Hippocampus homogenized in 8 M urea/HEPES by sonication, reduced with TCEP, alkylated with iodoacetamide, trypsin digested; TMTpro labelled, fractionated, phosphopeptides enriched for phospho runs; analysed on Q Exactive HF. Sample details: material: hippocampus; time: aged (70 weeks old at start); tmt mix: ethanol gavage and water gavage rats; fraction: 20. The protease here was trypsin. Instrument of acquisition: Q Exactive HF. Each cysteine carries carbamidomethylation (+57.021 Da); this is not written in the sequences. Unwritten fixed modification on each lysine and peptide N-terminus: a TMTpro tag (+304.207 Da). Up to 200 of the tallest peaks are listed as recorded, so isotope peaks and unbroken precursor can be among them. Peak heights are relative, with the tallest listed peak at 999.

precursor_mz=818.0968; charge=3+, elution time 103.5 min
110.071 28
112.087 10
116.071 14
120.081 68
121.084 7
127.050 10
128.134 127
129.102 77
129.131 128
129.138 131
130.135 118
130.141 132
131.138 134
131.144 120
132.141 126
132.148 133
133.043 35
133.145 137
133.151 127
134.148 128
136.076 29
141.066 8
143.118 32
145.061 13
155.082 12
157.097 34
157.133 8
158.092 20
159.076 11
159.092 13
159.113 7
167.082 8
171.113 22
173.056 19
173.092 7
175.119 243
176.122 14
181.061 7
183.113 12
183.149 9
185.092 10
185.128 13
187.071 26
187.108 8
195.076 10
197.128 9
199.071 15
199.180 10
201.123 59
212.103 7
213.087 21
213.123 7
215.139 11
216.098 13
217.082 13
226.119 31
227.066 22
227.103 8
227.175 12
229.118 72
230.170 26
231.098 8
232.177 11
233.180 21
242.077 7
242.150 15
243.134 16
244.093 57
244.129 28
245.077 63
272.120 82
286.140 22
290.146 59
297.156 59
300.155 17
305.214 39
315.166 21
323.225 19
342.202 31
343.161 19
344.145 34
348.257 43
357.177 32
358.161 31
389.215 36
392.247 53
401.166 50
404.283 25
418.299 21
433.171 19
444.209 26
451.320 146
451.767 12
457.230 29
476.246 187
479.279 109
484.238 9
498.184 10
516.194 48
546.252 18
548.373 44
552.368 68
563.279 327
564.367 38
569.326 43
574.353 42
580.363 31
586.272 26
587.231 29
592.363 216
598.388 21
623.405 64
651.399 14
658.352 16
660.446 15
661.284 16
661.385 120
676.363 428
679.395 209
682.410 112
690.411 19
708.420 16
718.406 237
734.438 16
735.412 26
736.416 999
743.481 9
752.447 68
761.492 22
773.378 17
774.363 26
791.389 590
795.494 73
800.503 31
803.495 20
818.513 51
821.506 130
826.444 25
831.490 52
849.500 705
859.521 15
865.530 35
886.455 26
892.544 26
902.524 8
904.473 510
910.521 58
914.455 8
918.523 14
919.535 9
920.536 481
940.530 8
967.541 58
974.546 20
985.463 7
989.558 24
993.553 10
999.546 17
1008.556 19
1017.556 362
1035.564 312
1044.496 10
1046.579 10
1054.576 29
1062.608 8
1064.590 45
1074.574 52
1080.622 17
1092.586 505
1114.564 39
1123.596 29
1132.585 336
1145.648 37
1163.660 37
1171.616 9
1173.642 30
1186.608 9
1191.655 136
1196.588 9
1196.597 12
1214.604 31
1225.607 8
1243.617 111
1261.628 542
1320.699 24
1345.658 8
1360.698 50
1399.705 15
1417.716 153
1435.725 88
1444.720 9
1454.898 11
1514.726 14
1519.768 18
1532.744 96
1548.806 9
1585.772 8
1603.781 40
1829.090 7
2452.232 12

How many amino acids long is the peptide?
21 amino acid residues.

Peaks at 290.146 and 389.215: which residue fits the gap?
The difference is 99.069, which corresponds to valine (V), residue mass 99.068.

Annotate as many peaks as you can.
m/z 175.119: y1 +R
m/z 290.146: y2 +D
m/z 389.215: y3 +V
m/z 476.246: y4 +S
m/z 563.279: y5 +S
m/z 676.363: y6 +I
m/z 791.389: y7 +D
m/z 904.473: y8 +L
m/z 1017.556: y9 +L
m/z 1132.585: y10 +D
m/z 1261.628: y11 +E
m/z 1360.698: y12 +V
m/z 1417.716: y13 +G
m/z 1532.744: y14 +D
m/z 1603.781: y15 +A
m/z 392.247: b1 +S
m/z 479.279: b2 +S
m/z 592.363: b3 +L
m/z 679.395: b4 +S
m/z 736.416: b5 +G
m/z 849.500: b6 +L
m/z 920.536: b7 +A
m/z 1035.564: b8 +D
m/z 1092.586: b9 +G
m/z 1191.655: b10 +V
m/z 1320.699: b11 +E
m/z 1435.725: b12 +D
m/z 1548.806: b13 +L
m/z 158.092: y1-NH3
m/z 546.252: y5-NH3
m/z 658.352: y6-H2O
m/z 773.378: y7-H2O
m/z 774.363: y7-NH3
m/z 886.455: y8-H2O
m/z 999.546: y9-H2O
m/z 1114.564: y10-H2O
m/z 1243.617: y11-H2O
m/z 1399.705: y13-H2O
m/z 1514.726: y14-H2O
m/z 1585.772: y15-H2O
m/z 574.353: b3-H2O
m/z 661.385: b4-H2O
m/z 718.406: b5-H2O
m/z 831.490: b6-H2O
m/z 902.524: b7-H2O
m/z 1074.574: b9-H2O
m/z 1173.642: b10-H2O
m/z 564.367: a3
m/z 651.399: a4
m/z 708.420: a5
m/z 821.506: a6
m/z 892.544: a7
m/z 1064.590: a9
m/z 1163.660: a10
m/z 127.050: internal SG-H2O
m/z 129.102: internal GV-CO
m/z 143.118: internal GL-CO
m/z 145.061: internal SG
m/z 157.097: internal GV
m/z 157.133: internal LA-CO
m/z 159.076: internal AD-CO
m/z 159.113: internal SV-CO
m/z 171.113: internal GL
m/z 173.056: internal DG
m/z 183.113: internal SL-H2O
m/z 185.128: internal LA
m/z 187.071: internal AD
m/z 187.108: internal SV
m/z 199.180: internal LL-CO
m/z 201.123: internal SL
m/z 217.082: internal ED-CO
m/z 227.066: internal ED-H2O
m/z 227.175: internal LL
m/z 229.118: internal VE
m/z 242.150: internal GLA
m/z 244.093: internal ADG
m/z 245.077: internal ED
m/z 286.140: internal GVE
m/z 300.155: internal LAD
m/z 342.202: internal DLL
m/z 343.161: internal ADGV
m/z 344.145: internal VED
m/z 357.177: internal GLAD
m/z 358.161: internal EDL
m/z 401.166: internal DGVE
m/z 457.230: internal VEDL
m/z 112.087: imm R-NH3
m/z 305.214: whole tag
m/z 128.134: tag reporter
m/z 129.131: tag reporter
m/z 129.138: tag reporter
m/z 130.135: tag reporter
m/z 130.141: tag reporter
m/z 131.138: tag reporter
m/z 131.144: tag reporter
m/z 132.141: tag reporter
m/z 132.148: tag reporter
m/z 133.145: tag reporter
m/z 133.151: tag reporter
m/z 134.148: tag reporter
m/z 176.122: y1+i

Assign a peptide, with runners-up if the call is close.
SSLSGLADGVEDLLDISSVDR - 99%